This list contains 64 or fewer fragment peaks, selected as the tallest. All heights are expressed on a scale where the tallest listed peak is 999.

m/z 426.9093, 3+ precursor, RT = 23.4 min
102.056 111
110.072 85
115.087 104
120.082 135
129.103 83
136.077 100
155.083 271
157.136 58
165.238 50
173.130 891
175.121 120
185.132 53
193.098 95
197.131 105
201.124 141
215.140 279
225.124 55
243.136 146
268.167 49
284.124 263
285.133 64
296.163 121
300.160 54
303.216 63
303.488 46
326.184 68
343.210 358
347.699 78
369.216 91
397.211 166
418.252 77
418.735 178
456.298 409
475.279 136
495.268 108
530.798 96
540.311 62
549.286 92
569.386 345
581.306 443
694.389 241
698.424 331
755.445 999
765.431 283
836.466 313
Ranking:
  SLELAAIYDRK | 99%
Monoisotopic mass: 1277.6980 Da | Precursor mass error: +6.3 ppm | Intensity explained: 38% | Bond coverage: 7 of 10 | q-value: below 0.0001
Identified fragments:
102.056: immonium E
129.103: y1-H2O
136.077: immonium Y
173.130: a2
201.124: b2
303.216: y2
347.699: y5++
418.735: y7++
475.279: y8++
530.798: y9-H2O++
581.306: y4
694.389: y5
765.431: y6
836.466: y7

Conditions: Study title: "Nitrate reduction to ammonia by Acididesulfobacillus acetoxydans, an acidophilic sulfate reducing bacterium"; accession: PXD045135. Taxon: Acididesulfobacillus acetoxydans. Recorded for this sample: strain: DSM 29876; material: cells; medium: anoxic basal medium with glycerol and yeast extract; time: mid-exponential phase; treatment: sulfate as electron acceptor (20 mM sulfate). Proteins were subjected to digestion with trypsin. For these measurements the instrument was Orbitrap Exploris 480 and fragmentation was done by HCD.